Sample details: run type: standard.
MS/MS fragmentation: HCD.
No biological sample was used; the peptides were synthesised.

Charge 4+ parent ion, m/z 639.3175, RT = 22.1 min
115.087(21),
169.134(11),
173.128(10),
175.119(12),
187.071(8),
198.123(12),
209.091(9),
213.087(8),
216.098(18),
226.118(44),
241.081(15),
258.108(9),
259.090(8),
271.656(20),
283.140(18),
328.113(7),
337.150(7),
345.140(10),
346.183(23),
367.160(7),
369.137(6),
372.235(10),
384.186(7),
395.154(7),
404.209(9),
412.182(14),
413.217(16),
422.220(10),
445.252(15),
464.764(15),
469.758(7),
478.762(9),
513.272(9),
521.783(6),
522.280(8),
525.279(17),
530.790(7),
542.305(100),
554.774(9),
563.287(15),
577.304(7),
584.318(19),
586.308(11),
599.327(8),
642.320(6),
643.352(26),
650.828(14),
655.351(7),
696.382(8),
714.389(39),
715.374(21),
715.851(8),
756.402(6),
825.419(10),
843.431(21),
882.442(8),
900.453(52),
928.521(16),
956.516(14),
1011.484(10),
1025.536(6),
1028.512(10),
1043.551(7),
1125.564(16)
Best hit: RSKPDATSISQEEPQGEATPVGNR
Match confidence: high
Mods: none | Formula: C104H172N34O41 | Explained intensity: 82% | Backbone bonds with an ion: 18 of 23 | Neutral mass: 2553.241 Da
Annotated peaks:
| m/z | ion |
|---|---|
| 175.119 | y1 |
| 187.071 | DA internal |
| 198.123 | PQ-28 internal |
| 213.087 | PD internal |
| 216.098 | SQ internal |
| 226.118 | PQ internal |
| 241.081 | EE-18 internal |
| 258.108 | QE internal |
| 259.090 | EE internal |
| 271.656 | y5^2+ |
| 283.140 | PQG internal |
| 345.140 | SQE internal |
| 346.183 | y3 |
| 372.235 | b3 |
| 412.182 | EPQG internal |
| 413.217 | b8-18^2+ |
| 422.220 | b8^2+ |
| 445.252 | y4 |
| 469.758 | b9-18^2+ |
| 478.762 | b9^2+ |
| 513.272 | b10-18^2+ |
| 522.280 | b10^2+ |
| 525.279 | y5-17 |
| 542.305 | y5 |
| 554.774 | y11-17^2+ |
| 563.287 | y11^2+ |
| 577.304 | b11-18^2+ |
| 584.318 | b5 |
| 586.308 | b11^2+ |
| 642.320 | b12-17^2+ |
| 643.352 | y6 |
| 650.828 | b12^2+ |
| 655.351 | b6 |
| 696.382 | y7-18 |
| 714.389 | y7 |
| 756.402 | b7 |
| 825.419 | b8-18 |
| 843.431 | b8 |
| 882.442 | y9-18 |
| 900.453 | y9 |
| 928.521 | a9 |
| 956.516 | b9 |
| 1011.484 | y10-17 |
| 1025.536 | b10-18 |
| 1028.512 | y10 |
| 1043.551 | b10 |
| 1125.564 | y11 |